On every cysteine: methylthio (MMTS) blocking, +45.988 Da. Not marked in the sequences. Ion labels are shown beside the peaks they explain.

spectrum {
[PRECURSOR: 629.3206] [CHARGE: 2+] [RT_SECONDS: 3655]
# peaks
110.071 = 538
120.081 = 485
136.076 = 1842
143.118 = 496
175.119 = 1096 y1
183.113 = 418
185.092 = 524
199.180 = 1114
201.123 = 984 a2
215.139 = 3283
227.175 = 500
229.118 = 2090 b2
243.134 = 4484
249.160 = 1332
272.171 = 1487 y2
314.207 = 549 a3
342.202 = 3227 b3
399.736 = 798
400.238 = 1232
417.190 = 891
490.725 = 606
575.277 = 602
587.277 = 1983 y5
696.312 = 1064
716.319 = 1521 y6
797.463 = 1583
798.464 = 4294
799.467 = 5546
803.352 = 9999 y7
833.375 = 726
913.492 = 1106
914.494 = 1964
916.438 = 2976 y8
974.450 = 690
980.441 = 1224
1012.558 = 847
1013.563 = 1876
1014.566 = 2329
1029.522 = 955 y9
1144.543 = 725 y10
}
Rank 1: LDLISEGEEPR
Certainty: firm
Modified residues: none
Formula: C53H88N14O21
Theoretical neutral mass: 1256.6248 Da
Explained intensity: 39%
Bonds covered: 8 of 10
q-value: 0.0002
From protein: Equilibrative nucleoside transporter 1 (Slc29a1, O54698)
Measured neutral mass: 1256.627 Da

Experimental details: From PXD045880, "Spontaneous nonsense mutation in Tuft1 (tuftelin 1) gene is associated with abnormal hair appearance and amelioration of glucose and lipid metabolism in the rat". The biological material was derived from Rattus norvegicus. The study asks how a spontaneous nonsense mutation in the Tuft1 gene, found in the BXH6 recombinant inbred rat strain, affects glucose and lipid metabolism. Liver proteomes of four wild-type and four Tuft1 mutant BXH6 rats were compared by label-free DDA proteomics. Recorded for this sample: strain: BXH6 recombinant inbred; material: liver; genotype: Tuft1 nonsense mutant. Enzyme used for proteolysis: trypsin. How were the spectra acquired? On Orbitrap Exploris 480, using HCD.